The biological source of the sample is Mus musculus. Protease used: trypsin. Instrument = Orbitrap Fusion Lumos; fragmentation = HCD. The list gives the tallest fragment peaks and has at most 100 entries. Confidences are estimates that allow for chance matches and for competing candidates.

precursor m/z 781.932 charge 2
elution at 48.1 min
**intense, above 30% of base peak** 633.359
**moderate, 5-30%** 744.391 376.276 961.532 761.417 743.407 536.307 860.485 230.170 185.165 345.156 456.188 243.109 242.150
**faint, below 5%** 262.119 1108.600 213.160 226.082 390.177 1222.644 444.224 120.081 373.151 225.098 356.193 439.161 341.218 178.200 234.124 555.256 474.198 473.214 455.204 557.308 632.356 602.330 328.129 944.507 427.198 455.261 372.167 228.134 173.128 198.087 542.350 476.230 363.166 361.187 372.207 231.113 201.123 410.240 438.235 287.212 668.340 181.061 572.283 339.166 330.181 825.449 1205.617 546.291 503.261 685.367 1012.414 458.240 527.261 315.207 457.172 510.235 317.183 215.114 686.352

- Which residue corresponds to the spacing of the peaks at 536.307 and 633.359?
  Taking the difference yields 97.052, in agreement with proline (P), residue mass 97.053.

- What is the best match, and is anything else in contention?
  VLQNFTVQPC(+57.02)K(+229.16), 99%

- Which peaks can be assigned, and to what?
  120.081: imm(F)
173.128: internal-TV-CO
185.165: a_2
201.123: internal-TV
213.160: b_2
215.114: internal-QN-CO
228.134: internal-VQ
230.170: whole tag
234.124: internal-NF-CO
242.150: internal-LQ
243.109: internal-QN
262.119: internal-NF
341.218: b_3
345.156: internal-NFT-H2O
356.193: internal-LQN
363.166: internal-NFT
376.276: y_1
390.177: internal-QNF
438.235: b_4-NH3
455.261: b_4
503.261: internal-LQNF
536.307: y_2
546.291: y_7-NH3(2+)
602.330: b_5
633.359: y_3
685.367: b_6-H2O
686.352: b_6-NH3
743.407: y_4-H2O
744.391: y_4-NH3
761.417: y_4
860.485: y_5
944.507: y_6-NH3
961.532: y_6
1108.600: y_7
1205.617: y_8-NH3
1222.644: y_8

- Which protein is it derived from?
  Cytochrome P450 3A13 (Cyp3a13, Q64464), residues 459 to 469.

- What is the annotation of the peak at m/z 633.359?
  m/z 633.359 = y_3; the last 3 residues (PCK), charge 1+.

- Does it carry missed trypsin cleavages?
  Zero.

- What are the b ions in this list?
  b2, b3, b4 and b5.